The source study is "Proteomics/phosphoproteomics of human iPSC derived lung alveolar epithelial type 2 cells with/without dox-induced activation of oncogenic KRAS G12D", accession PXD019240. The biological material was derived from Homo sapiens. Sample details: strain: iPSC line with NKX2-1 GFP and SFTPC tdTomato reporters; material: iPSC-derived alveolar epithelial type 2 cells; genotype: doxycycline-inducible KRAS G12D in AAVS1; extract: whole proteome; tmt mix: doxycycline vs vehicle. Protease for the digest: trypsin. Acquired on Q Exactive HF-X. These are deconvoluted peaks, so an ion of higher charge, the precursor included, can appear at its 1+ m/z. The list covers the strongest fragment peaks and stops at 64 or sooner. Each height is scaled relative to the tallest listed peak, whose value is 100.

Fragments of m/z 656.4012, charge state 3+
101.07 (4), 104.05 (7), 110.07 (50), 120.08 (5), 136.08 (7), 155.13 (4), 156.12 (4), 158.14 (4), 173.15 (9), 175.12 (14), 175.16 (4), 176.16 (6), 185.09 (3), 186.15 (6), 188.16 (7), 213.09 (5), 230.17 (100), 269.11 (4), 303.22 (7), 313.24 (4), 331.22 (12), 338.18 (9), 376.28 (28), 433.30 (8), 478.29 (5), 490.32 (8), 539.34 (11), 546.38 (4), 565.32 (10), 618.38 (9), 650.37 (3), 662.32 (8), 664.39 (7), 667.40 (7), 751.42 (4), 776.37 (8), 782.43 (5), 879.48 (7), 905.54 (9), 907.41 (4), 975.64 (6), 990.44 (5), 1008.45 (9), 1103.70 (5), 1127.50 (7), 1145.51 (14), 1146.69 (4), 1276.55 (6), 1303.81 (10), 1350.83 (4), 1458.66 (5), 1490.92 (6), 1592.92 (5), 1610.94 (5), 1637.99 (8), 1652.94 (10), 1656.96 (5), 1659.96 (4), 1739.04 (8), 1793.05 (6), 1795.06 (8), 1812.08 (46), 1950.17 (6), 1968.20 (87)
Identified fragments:
- imm(Q), 101.07
- imm(F), 120.08
- intact tag, 230.17
- a1, 303.22
- b1, 331.22
- y1, 376.28
- b2, 478.29
- y2, 490.32
- b3, 565.32
- y3, 618.38
- b4, 664.39
- b5, 751.42
- y4, 975.64
- y5, 1103.70
- y7, 1303.81
Possible sequences:
1. (+229.16)-TFSVSLQK(+229.16)QNK(+229.16)	firm, 99%
PTMs: a TMT 6/10/11-plex tag on the N-terminus, a TMT 6/10/11-plex tag on K8 and a TMT 6/10/11-plex tag on K11
Chemical formula: C80[13C]12H154N19[15N]3O24
Calculated monoisotopic mass: 1966.1820 Da
Precursor mass error: -0.1 ppm
Intensity explained: 31%
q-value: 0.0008
From protein: Exocyst complex component 6 (EXOC6, Q8TAG9)
Taxon: Homo sapiens
Precursor neutral mass: 1966.182 Da
Order not shown by the fragments: none